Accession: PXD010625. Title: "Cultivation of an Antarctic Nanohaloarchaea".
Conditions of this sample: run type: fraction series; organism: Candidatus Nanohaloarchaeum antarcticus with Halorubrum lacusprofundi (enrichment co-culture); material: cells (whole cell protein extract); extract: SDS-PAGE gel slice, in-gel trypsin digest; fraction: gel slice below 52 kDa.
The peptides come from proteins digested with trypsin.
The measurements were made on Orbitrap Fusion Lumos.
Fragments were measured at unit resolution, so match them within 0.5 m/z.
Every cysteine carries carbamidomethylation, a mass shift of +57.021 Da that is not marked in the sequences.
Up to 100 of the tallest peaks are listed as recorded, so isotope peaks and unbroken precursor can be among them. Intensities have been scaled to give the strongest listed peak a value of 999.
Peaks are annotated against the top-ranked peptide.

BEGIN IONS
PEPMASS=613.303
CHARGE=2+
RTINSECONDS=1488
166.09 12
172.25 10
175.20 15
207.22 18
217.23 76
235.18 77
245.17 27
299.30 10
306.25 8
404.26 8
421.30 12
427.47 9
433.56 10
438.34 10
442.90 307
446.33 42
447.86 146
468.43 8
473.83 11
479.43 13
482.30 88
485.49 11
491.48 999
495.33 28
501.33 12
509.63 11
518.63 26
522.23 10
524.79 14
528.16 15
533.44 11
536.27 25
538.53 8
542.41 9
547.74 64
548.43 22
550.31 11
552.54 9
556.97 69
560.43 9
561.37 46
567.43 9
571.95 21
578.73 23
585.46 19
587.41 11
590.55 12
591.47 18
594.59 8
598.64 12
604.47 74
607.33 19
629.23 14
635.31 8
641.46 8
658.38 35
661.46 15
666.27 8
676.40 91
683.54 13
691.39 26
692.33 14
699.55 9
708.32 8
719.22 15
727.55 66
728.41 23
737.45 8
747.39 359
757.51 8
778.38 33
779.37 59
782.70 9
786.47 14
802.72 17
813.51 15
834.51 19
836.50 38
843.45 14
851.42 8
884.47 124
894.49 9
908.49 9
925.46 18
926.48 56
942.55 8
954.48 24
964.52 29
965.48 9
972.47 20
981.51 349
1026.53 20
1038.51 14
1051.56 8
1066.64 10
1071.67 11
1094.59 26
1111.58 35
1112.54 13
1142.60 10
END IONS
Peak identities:
  446.33 y4
  561.37 y5 +D
  676.40 y6 +D
  747.39 y7 +A
  884.47 y8 +H
  442.90 y8(2+)
  981.51 y9 +P
  491.48 y9(2+)
  1094.59 y10 +L
  547.74 y10(2+)
  658.38 y6-H2O
  482.30 y9-H2O(2+)
  217.23 a2
  604.47 prec-H2O(2+)
Candidate peptides:
* MLPHADDAISR (0.99)
Formula: C51H84N16O17S
Matched intensity: 62%
Cleavages seen: 7 of 10
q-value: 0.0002